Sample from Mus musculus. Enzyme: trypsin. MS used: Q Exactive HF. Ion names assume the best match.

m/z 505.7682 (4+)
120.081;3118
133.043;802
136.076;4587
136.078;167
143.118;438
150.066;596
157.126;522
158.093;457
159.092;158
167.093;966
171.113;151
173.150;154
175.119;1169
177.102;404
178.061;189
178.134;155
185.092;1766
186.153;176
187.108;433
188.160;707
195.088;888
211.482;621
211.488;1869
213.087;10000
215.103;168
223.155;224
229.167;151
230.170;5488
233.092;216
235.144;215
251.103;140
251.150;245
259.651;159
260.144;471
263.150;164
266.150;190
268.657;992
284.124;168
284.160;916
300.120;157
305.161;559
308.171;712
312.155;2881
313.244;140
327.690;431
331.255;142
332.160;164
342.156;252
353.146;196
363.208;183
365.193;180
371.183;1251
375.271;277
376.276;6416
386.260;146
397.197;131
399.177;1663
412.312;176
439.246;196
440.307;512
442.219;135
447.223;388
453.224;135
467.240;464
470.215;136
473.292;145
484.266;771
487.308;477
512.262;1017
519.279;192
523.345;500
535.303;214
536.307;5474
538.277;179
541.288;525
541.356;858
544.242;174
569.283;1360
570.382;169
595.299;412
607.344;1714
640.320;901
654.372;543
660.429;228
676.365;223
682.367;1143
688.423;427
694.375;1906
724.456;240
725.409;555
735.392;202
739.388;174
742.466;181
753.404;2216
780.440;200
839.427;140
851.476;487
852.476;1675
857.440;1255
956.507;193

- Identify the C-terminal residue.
  Lysine [K].

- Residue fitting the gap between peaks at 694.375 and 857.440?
  gap=163.065; residue=tyrosine (Y); residue mass=163.063

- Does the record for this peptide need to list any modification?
  Yes, this peptide has carbamidomethylation on C16 and a TMT 6/10/11-plex tag on K17.

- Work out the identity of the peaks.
  y1 +K[TMT6plex] 376.276; y2 +C[Carbamidomethyl] 536.307; y2++ 268.657; y3 +A 607.344; y4 +S 694.375; y5 +Y 857.440; y6 +V 956.507; b4 399.177; b5 +I 512.262; b6 +G 569.283; b7 +I 682.367; b8 +A 753.404; b9 +V 852.476; y2-NH3 519.279; y2-NH3++ 260.144; y4-H2O 676.365; y5-H2O 839.427; b8-H2O 735.392; a2 177.102; a4 371.183; a5 484.266; a6 541.288; a7 654.372; a8 725.409; internal IG-CO 143.118; internal GH-CO 167.093; internal IG 171.113; internal PD-CO 185.092; internal DV-CO 187.108; internal GH 195.088; internal PD 213.087; internal DV 215.103; internal HI-CO 223.155; internal YS-H2O 233.092; internal YS 251.103; internal HI 251.150; internal GHI 308.171; internal VPD 312.155; internal FGH 342.156; internal GHIG 365.193; imm F 120.081; imm C(cam) 133.043; imm Y 136.076; whole tag 230.170

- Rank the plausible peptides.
  1. GFGHIGIAVPDVYSAC[Carbamidomethyl]K[TMT6plex] [99%]

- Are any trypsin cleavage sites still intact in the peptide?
  None.

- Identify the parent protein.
  Lactoylglutathione lyase (Glo1, Q9CPU0), residues 124 to 140.

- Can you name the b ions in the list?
  b4, b5, b6, b7, b8 and b9.